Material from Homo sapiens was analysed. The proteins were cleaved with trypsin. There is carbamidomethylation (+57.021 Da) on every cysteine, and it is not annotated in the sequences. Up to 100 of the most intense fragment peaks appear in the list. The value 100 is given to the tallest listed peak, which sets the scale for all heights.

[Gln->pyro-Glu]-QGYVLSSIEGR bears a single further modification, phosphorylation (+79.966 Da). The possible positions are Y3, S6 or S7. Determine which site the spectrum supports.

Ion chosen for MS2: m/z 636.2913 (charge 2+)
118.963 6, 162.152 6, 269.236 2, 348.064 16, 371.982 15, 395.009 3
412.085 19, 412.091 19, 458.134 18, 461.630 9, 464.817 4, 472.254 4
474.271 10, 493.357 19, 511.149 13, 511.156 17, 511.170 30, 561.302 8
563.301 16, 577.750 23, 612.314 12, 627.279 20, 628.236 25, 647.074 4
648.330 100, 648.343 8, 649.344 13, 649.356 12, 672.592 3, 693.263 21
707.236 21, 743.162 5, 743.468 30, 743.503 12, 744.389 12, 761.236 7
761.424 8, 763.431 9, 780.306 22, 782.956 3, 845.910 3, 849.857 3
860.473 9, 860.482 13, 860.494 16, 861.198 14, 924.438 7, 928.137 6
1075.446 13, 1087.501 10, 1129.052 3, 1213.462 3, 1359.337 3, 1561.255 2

On the basis of b3 at 412.091, b4 at 511.156 and y6 at 648.330, the site that fits is Y3, not S6. ion(s): b3 at 412.091, b4 at 511.156 and y6 at 648.330 | fits: Y3 | does not fit: S7. The modified site is Y3, giving [Gln->pyro-Glu]-QGY[Phospho]VLSSIEGR.

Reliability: confident
Peak annotations:
m/z 474.27: y4
m/z 561.30: y5
m/z 648.33: y6
m/z 761.42: y7
m/z 860.48: y8
m/z 412.09: b3
m/z 511.16: b4
m/z 744.39: y7-NH3
m/z 693.26: b6-H2O
m/z 780.31: b7-H2O
m/z 627.28: parent-H2O(2+)